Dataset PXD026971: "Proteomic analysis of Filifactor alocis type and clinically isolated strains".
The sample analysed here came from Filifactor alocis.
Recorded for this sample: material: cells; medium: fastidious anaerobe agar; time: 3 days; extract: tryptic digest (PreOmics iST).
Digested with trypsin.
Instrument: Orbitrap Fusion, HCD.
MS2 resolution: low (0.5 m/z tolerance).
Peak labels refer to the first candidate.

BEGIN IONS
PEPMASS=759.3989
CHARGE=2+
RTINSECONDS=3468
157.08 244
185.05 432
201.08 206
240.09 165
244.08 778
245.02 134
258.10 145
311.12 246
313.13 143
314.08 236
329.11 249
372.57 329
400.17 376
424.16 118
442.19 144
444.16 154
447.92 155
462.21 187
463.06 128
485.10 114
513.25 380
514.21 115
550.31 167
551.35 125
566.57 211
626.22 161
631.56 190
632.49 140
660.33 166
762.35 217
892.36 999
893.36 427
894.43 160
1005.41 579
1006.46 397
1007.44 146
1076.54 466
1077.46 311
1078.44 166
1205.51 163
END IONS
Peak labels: y2 (244.08), y4 (444.16), y6 (660.33), y8 (892.36), y9 (1005.41), y10 (1076.54), b2 (185.05), b3 (314.08), b4 (442.19), b5 (513.25), b6 (626.22), b4-H2O (424.16), a2 (157.08), a5 (485.10), b5 iso1 (514.21), y8 iso1 (893.36), y9 iso1 (1006.46), y10 iso1 (1077.46)
Sequence: IAEQAIMTTDTVPK (prob. 0.99)
Calculated mass: 1516.7807 Da; Precursor error: +1.7 ppm; Bond coverage: 8 of 13; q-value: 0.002; Protein match: Arginine biosynthesis bifunctional protein ArgJ (argJ, D6GTX8); Location: 149-162; Taxon: Filifactor alocis; Measured neutral mass: 1516.783 Da; Specificity: one end was not made by the enzyme; Order not shown by the fragments: I1-A2, M7-T8, T9-D10, T11-V12, P13-K14